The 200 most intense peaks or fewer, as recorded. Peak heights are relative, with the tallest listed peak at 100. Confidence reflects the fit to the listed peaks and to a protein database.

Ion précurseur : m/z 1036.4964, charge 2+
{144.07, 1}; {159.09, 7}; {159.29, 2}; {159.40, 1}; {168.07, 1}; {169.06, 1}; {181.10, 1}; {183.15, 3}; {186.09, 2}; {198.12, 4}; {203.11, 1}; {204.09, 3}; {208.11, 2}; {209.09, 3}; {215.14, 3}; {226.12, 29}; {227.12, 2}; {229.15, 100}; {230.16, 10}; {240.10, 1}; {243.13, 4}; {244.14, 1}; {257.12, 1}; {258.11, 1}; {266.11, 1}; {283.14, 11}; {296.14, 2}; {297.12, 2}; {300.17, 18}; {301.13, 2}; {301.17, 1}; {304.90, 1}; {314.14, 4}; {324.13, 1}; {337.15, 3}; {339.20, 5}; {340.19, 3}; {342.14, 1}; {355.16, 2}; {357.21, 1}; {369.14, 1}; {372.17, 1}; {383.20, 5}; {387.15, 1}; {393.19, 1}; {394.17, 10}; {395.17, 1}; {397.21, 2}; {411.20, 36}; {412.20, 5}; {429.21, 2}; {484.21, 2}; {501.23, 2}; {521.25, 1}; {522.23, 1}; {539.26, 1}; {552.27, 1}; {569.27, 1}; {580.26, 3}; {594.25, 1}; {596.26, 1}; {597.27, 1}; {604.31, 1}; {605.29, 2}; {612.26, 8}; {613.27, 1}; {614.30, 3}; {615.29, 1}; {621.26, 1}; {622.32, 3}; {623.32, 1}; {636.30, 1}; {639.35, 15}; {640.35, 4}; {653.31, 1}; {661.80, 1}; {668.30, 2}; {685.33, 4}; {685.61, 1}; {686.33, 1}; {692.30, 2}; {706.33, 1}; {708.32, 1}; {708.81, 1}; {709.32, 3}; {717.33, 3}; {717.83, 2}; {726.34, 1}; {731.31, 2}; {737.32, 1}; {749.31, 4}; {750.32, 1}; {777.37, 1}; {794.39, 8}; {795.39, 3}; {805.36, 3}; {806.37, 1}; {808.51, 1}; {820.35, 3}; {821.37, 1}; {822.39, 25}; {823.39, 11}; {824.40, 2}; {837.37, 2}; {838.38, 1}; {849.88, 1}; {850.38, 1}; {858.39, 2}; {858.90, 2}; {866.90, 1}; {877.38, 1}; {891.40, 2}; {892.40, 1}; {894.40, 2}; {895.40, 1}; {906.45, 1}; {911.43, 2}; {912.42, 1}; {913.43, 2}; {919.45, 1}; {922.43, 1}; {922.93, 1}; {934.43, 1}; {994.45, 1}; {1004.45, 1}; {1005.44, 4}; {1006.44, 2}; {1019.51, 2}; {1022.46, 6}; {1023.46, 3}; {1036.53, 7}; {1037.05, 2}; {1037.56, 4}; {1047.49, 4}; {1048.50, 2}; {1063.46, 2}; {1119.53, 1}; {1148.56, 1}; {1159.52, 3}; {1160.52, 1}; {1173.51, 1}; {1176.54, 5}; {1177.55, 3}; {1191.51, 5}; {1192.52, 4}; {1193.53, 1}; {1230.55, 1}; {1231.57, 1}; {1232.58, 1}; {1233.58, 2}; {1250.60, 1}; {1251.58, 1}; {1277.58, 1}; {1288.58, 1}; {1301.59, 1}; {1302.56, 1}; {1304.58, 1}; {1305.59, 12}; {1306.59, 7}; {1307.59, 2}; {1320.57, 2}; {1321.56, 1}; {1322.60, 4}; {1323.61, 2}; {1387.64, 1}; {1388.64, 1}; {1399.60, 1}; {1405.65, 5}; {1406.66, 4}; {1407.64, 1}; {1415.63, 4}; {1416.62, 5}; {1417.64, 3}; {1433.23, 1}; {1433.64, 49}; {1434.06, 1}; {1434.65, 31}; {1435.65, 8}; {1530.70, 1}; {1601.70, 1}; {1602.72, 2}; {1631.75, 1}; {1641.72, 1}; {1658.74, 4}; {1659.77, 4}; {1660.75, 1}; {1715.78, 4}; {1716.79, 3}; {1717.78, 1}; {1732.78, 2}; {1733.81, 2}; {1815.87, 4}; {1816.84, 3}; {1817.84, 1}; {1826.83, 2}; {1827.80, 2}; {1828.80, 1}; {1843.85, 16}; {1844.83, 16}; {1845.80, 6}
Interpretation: LEWNAAHPQEEQPQGQPI (0.99)
Modifications: none
Intensity explained: 70%
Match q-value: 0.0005
Protein: Uncharacterized protein (HERILL_LOCUS5467, A0A7R8ULW8)
Neutral mass: 2070.978 Da
Marked peaks:
229.15: y2
357.21: y3
639.35: y6
1250.60: y11
1387.64: y12
243.13: b2
429.21: b3
614.30: b5
685.33: b6
822.39: b7
919.45: b8
1047.49: b9
1176.54: b10
1305.59: b11
653.31: b11^2+
1433.64: b12
717.33: b12^2+
1530.70: b13
1658.74: b14
1715.78: b15
858.39: b15^2+
1843.85: b16
922.43: b16^2+
339.20: y3-H2O
340.19: y3-NH3
397.21: y4-NH3
622.32: y6-NH3
1233.58: y11-NH3
411.20: b3-H2O
597.27: b5-NH3
668.30: b6-NH3
805.36: b7-NH3
1159.52: b10-NH3
580.26: b10-NH3^2+
1288.58: b11-NH3
1415.63: b12-H2O
1416.62: b12-NH3
708.32: b12-H2O^2+
708.81: b12-NH3^2+
1641.72: b14-NH3
849.88: b15-NH3^2+
1826.83: b16-NH3
913.43: b16-H2O^2+
215.14: a2
794.39: a7
1019.51: a9
1405.65: a12
186.09: internal-NA
198.12: internal-PQ-CO
226.12: internal-PQ
240.10: internal-QE-H2O
257.12: internal-NAA
258.11: internal-QE
283.14: internal-PQG
301.13: internal-WN
314.14: internal-QGQ
337.15: internal-PQE-H2O
355.16: internal-PQE
372.17: internal-WNA
484.21: internal-PQEE
612.26: internal-PQEEQ
709.32: internal-PQEEQP
159.09: immonium W
227.12: internal-PQ iso1
230.16: y2 iso1
244.14: b2 iso1
412.20: b3-H2O iso1
613.27: internal-PQEEQ iso1
615.29: b5 iso1
623.32: y6-NH3 iso1
640.35: y6 iso1
717.83: b12^2+ iso1
795.39: a7 iso1
806.37: b7-NH3 iso1
823.39: b7 iso1
824.40: b7 iso2
850.38: b15-NH3^2+ iso1
858.90: b15^2+ iso1
922.93: b16^2+ iso1
1048.50: b9 iso1
1160.52: b10-NH3 iso1
1177.55: b10 iso1
1306.59: b11 iso1
1307.59: b11 iso2
1388.64: y12 iso1
1406.66: a12 iso1
1434.65: b12 iso1
1435.65: b12 iso2
1716.79: b15 iso1
1717.78: b15 iso2

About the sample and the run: The sample was sourced from Hermetia illucens. Experimental condition: material: whole larvae; time: fifth-instar larvae, 24 h after challenge; treatment: untreated control; extract: 8 M urea lysate, ultrafiltration filtrate (peptides). Undigested sample; no protease applied. Fragment spectra were generated by HCD and measured on Q Exactive HF-X.